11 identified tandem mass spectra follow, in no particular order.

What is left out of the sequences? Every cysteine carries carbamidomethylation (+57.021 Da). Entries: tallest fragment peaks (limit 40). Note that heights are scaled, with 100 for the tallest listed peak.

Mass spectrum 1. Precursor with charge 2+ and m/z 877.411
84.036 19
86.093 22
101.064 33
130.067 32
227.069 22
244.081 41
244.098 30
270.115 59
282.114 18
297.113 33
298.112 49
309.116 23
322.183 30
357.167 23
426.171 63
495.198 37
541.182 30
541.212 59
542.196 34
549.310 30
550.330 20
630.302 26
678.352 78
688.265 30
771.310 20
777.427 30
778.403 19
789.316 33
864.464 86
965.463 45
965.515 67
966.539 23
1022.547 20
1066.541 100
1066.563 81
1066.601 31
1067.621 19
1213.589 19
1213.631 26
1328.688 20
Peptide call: (pyro)-QWQDFTTSVENLFR
Probability correct: 99%
Protein: Nesprin-2 (SYNE2, Q8WXH0); Observed mass: 1752.807 Da
Fragment ions: 322.183 = y2+; 426.171 = b3+; 541.212 = b4+; 549.310 = y4+; 678.352 = y5+; 688.265 = b5+; 771.310 = b6-H2O+; 777.427 = y6+; 789.316 = b6+; 864.464 = y7+; 965.515 = y8+; 1066.563 = y9+; 1213.631 = y10+

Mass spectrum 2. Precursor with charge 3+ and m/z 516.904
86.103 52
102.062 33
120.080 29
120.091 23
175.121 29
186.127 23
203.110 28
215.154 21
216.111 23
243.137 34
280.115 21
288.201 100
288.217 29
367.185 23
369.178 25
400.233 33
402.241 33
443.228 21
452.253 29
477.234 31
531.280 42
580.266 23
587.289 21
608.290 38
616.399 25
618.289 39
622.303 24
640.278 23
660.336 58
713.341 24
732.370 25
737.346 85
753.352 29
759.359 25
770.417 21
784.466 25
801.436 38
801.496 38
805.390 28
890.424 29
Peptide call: EADLTEETEENLR
Probability correct: 99%
Protein: LINE-1 type transposase domain-containing protein 1 (L1TD1, Q5T7N2); Observed mass: 1547.690 Da
Fragment ions: 175.121 = y1+; 288.201 = y2+; 402.241 = y3+; 531.280 = y4+; 608.290 = y10-H2O++; 660.336 = y5+; 890.424 = y7+

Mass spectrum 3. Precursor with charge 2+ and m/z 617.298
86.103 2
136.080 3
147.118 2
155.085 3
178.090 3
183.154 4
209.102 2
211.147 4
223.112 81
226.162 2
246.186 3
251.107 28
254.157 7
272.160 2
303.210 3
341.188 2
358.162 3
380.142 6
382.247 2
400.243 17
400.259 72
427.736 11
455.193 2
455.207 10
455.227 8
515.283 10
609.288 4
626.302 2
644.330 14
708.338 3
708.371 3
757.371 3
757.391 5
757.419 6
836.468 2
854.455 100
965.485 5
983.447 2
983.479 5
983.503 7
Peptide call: SYEPLEDPGVK
Probability correct: 99%
Protein: Transaldolase (TALDO1, P37837); Observed mass: 1232.581 Da
Fragment ions: 223.112 = a2+; 251.107 = b2+; 358.162 = int. LED; 380.142 = b3+; 382.247 = y4-H2O+; 400.259 = y4+; 427.736 = y8++; 515.283 = y5+; 609.288 = int. PLEDPG; 626.302 = y6-H2O+; 644.330 = y6+; 757.419 = y7+; 854.455 = y8+; 965.485 = y9-H2O+; 983.503 = y9+

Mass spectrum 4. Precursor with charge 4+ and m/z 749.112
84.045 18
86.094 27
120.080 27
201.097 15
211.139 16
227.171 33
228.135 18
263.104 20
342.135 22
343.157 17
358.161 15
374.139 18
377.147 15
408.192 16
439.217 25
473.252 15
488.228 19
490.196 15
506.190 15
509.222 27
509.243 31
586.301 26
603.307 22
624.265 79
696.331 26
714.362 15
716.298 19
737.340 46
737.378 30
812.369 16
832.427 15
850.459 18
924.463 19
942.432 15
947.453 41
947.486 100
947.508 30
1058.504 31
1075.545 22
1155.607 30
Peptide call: LLEETQLDMNEFDNLLQPIIDTCTK
Probability correct: 90%
Protein: Calcium homeostasis endoplasmic reticulum protein (CHERP, Q8IWX8); Observed mass: 2992.419 Da
Fragment ions: 84.045 = immonium E-H2O; 86.094 = immonium L/I; 120.080 = immonium F; 227.171 = b2+; 228.135 = int. NL; 263.104 = int. FD; 377.147 = int. FDN; 408.192 = y3+; 490.196 = int. IDTC; 506.190 = int. NEFD; 509.243 = y4+; 586.301 = b5+; 624.265 = y5+; 714.362 = b6+; 737.340 = y6+; 832.427 = y7-H2O+; 924.463 = b8-H2O+; 947.486 = y8+; 1058.504 = y9-NH3+; 1075.545 = y9+

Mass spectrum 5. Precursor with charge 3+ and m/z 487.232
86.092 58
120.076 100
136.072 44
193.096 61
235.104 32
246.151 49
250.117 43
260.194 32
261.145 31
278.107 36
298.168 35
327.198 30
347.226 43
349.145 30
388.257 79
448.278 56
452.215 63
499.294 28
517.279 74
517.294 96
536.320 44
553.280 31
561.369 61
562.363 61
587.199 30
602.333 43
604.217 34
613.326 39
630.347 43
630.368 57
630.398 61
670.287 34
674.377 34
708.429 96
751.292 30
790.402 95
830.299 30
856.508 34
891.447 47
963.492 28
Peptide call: GYNYATCLEGALK
Probability correct: 99%
Protein: Glutamine--fructose-6-phosphate aminotransferase [isomerizing] 2 (GFPT2, O94808); Observed mass: 1458.674 Da
Fragment ions: 86.092 = immonium L/I; 136.072 = immonium Y; 193.096 = a2+; 260.194 = y2+; 349.145 = int. NYA; 388.257 = y4+; 499.294 = y5-H2O+; 517.294 = y5+; 630.368 = y6+; 670.287 = b6+; 790.402 = y7+; 830.299 = b7+; 891.447 = y8+

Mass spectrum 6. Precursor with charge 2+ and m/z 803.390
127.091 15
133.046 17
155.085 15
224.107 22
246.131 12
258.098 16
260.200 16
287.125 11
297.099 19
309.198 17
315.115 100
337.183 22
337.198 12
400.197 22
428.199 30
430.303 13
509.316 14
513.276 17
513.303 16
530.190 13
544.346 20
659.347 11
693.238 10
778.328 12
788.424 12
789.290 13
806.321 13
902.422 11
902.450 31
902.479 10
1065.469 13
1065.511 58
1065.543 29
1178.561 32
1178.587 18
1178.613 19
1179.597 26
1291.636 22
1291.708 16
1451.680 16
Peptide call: GPCIIYNEDNGIIK
Probability correct: 99%
Protein: Large ribosomal subunit protein uL4 (RPL4, P36578); Observed mass: 1604.765 Da
Fragment ions: 155.085 = b2+; 260.200 = y2+; 297.099 = b3-H2O+; 315.115 = b3+; 428.199 = b4+; 430.303 = y4+; 544.346 = y5+; 788.424 = y7+; 902.450 = y8+; 1065.511 = y9+; 1178.613 = y10+; 1291.708 = y11+

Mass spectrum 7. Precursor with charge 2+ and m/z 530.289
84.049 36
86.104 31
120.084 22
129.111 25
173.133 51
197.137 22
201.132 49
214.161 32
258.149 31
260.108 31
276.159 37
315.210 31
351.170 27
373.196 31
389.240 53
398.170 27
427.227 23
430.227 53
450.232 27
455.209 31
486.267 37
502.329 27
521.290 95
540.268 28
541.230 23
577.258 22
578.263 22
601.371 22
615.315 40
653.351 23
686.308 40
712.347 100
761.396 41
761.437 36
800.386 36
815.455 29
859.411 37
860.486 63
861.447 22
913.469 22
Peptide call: QAVCVLIEK
Probability correct: 99%
Protein: Tubulin-specific chaperone D (TBCD, Q9BTW9); Observed mass: 1058.563 Da
Fragment ions: 258.149 = y2-H2O+; 276.159 = y2+; 389.240 = y3+; 502.329 = y4+; 521.290 = precursor-H2O++; 540.268 = b5-H2O+; 653.351 = b6-H2O+; 761.437 = y6+; 860.486 = y7+; 913.469 = b8+

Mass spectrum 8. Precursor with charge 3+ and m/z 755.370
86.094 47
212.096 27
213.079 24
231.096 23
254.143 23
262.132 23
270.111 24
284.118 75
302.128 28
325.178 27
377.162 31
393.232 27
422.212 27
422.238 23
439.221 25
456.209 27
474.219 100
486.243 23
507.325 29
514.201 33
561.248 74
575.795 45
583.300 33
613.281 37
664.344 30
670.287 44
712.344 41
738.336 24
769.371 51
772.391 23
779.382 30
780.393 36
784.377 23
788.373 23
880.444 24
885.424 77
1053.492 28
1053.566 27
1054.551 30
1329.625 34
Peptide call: ETAVPGPLGIEDISPNLSPDDK
Probability correct: 90%
Protein: TP53-binding protein 1 (TP53BP1, Q12888); Observed mass: 2263.088 Da
Fragment ions: 86.094 = immonium L/I; 231.096 = b2+; 284.118 = b3-H2O+; 377.162 = y3+; 422.238 = int. PGPLG; 456.209 = y4-H2O+; 474.219 = y4+; 561.248 = y5+; 788.373 = y7+; 885.424 = y8+

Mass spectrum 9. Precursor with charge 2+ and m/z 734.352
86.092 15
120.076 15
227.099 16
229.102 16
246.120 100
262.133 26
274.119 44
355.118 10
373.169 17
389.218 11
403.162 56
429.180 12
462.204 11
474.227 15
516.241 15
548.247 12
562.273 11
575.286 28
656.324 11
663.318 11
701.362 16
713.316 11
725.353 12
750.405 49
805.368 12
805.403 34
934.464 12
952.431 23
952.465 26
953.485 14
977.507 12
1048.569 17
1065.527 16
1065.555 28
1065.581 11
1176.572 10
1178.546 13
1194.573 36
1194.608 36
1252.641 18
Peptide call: CLELFTELAEDK
Probability correct: 90%
Protein: Heat shock protein HSP 90-alpha (HSP90AA1, P07900); Observed mass: 1466.689 Da
Fragment ions: 274.119 = b2+; 373.169 = y3-H2O+; 403.162 = b3+; 516.241 = b4+; 663.318 = b5+; 725.353 = precursor-H2O++; 805.403 = y7+; 934.464 = y8-H2O+; 952.465 = y8+; 1065.555 = y9+; 1176.572 = y10-H2O+; 1194.573 = y10+

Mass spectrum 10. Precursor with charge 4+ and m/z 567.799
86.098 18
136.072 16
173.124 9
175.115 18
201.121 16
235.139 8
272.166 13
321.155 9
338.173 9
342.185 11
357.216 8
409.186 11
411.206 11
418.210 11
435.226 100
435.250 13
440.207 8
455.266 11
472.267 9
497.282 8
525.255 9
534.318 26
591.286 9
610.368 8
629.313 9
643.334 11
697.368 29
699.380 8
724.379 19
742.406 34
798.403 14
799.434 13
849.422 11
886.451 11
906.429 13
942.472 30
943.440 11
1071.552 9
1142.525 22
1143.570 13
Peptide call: SLSALGNVISALAEGSTYVPYR
Probability correct: 90%
Protein: Kinesin-1 heavy chain (KIF5B, P33176); Observed mass: 2267.167 Da
Fragment ions: 86.098 = immonium L/I; 136.072 = immonium Y; 173.124 = a2+; 175.115 = y1+; 201.121 = b2+; 321.155 = y2-NH3+; 338.173 = y2+; 418.210 = y3-NH3+; 435.226 = y3+; 472.267 = b5+; 643.334 = b7+; 697.368 = y5+; 724.379 = b8-H2O+; 742.406 = b8+; 798.403 = y6+; 942.472 = y8+; 1142.525 = y10+

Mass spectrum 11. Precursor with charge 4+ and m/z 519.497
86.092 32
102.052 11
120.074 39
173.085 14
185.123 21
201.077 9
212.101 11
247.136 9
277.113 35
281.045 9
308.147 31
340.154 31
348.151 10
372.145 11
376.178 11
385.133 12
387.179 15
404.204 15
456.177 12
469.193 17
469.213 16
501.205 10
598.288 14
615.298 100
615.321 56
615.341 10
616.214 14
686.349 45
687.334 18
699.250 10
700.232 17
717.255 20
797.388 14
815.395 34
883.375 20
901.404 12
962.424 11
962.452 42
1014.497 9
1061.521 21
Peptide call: AEDNADTLALVFEAPNQEK
Probability correct: 90%
Protein: Proliferating cell nuclear antigen (PCNA, P12004); Observed mass: 2073.959 Da
Fragment ions: 598.288 = y5-NH3+; 615.321 = y5+; 616.214 = b6+; 686.349 = y6+; 699.250 = b7-H2O+; 700.232 = b7-NH3+; 717.255 = b7+; 797.388 = y7-H2O+; 815.395 = y7+; 883.375 = b9-H2O+; 901.404 = b9+; 962.452 = y8+; 1061.521 = y9+

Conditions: Species: Homo sapiens. The digest was prepared with trypsin. Measurements were performed with TripleTOF 5600 as the instrument.